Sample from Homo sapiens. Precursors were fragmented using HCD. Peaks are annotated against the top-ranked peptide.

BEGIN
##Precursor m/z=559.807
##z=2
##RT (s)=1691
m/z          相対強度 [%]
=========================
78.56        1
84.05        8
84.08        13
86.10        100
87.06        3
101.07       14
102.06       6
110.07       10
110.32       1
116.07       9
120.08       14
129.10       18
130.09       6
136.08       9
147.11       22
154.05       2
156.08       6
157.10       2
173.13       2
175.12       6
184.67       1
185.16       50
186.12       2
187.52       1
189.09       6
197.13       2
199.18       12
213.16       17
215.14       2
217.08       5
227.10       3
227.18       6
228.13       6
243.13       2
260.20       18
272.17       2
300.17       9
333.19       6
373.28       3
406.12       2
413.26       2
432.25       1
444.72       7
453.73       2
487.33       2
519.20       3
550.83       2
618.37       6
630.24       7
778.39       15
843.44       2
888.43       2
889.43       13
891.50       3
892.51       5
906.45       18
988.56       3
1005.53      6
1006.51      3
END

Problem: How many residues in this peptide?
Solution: A total of 9 residues.

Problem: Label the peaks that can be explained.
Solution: imm L/I 86.10, a2 185.16, y1 147.11, y2 260.20, y1-H2O 129.10, y7 906.45, b2 213.16, y6 778.39, imm Q 101.07, imm K-NH3 84.08, y7-NH3 889.43, internal LI-CO 199.18, imm Q-NH3 84.05, internal VQ 228.13, y8 1005.53, y1-NH3 130.09, internal LI 227.18, y5 618.37, imm N 87.06, y3 373.28, y4 487.33, y7^2+ 453.73

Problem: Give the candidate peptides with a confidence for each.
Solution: IVQC(cam)MNLIK 0.99

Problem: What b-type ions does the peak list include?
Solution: b2.

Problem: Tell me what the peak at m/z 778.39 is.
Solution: m/z 778.39: y6, the last 6 residues (CMNLIK), charge 1+.

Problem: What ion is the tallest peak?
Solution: At m/z 86.10: imm L/I, corresponding to the immonium ion of leucine or isoleucine.